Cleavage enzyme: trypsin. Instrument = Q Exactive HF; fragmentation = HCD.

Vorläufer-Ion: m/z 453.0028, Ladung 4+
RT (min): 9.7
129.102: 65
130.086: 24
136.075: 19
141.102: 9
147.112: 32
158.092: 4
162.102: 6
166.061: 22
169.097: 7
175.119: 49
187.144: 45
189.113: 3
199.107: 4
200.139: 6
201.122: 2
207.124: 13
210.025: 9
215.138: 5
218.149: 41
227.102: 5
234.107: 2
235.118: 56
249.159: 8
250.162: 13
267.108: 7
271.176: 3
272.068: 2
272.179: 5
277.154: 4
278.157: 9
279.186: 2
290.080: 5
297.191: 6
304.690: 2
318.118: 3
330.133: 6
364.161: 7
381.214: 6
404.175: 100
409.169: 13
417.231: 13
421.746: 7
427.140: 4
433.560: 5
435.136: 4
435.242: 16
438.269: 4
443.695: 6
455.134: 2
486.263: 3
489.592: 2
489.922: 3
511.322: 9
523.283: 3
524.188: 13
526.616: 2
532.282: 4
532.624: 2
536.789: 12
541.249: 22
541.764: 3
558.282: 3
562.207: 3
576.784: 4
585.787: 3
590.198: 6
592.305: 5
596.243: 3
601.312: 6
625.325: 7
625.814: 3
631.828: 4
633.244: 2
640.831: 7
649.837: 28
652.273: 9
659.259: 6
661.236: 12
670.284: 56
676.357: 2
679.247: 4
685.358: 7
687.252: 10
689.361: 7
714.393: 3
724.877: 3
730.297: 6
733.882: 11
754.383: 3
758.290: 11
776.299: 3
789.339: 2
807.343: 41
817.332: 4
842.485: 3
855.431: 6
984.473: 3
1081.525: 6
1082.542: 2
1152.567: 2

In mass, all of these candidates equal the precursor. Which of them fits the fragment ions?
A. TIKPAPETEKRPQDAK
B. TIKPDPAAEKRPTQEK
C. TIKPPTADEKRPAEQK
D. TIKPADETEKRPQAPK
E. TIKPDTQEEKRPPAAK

A
How many b and y ions does each candidate match? 18 for A, 7 for B, 6 for C, 9 for D and 8 for E.

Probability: 99%
Peak assignments: 147.112 is y1, 218.149 is y2, 558.282 is y5, 714.393 is y6, 842.485 is y7, 421.746 is y7^2, 486.263 is y8^2, 536.789 is y9^2, 601.312 is y10^2, 649.837 is y11^2, 433.560 is y11^3, 685.358 is y12^2, 733.882 is y13^2, 489.592 is y13^3, 532.282 is y14^3, 215.138 is b2, 511.322 is b5, 304.690 is b6^2, 129.102 is y1-18, 130.086 is y1-17, 200.139 is y2-18, 201.122 is y2-17, 592.305 is y10-18^2, 640.831 is y11-18^2, 676.357 is y12-18^2, 724.877 is y13-18^2, 187.144 is a2, 297.191 is int. KPA, 489.922 is y13^3 iso1